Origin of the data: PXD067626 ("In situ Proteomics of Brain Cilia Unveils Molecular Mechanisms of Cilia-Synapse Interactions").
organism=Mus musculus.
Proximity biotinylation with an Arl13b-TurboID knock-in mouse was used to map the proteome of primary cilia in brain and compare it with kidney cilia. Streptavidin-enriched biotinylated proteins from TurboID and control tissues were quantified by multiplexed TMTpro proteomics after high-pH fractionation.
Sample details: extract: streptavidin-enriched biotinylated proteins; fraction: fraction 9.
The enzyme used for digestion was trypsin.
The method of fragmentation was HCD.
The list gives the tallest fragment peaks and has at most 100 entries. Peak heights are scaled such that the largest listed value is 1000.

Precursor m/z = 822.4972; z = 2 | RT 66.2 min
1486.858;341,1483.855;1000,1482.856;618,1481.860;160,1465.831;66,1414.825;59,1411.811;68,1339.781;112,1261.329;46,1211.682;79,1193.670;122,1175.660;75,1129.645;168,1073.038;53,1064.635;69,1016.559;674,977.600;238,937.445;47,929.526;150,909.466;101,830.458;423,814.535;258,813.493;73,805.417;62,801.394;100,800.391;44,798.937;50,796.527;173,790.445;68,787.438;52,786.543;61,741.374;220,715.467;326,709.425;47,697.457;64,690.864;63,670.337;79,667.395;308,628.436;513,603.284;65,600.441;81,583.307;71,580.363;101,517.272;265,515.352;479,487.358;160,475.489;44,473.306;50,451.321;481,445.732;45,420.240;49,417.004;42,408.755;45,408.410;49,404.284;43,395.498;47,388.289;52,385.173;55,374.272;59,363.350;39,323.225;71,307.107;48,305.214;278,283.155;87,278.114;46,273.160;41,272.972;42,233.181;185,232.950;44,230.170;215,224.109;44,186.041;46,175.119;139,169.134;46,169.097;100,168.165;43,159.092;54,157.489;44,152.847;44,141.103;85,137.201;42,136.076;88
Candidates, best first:
- [TMTpro]-PLISVYSEK[TMTpro] | 99%
Mods: a TMTpro tag on the N-terminus and a TMTpro tag on K9; Formula: C64[13C]14H128N12[15N]4O21; Calculated monoisotopic mass: 1642.9791 Da; Mass error: +0.5 ppm; Matched intensity: 48%; From protein: Large ribosomal subunit protein uL4 (Rpl4, Q9D8E6); Residues: 6-14; Species: Mus musculus; Precursor neutral mass: 1642.980 Da; Order taken from the database: P1-L2
Labelled peaks: 451.321 y1 +K[TMTpro], 580.363 y2 +E, 667.395 y3 +S, 830.458 y4 +Y, 929.526 y5 +V, 1016.559 y6 +S, 1129.645 y7 +I, 515.352 b2 +[TMTpro]-PL, 628.436 b3 +I, 715.467 b4 +S, 814.535 b5 +V, 977.600 b6 +Y, 1064.635 b7 +S, 1193.670 b8 +E, 697.457 b4-18, 796.527 b5-18, 1175.660 b8-18, 374.272 a1, 487.358 a2, 600.441 a3, 786.543 a5, 813.493 parent-18(2+), 136.076 imm(Y), 305.214 tag ion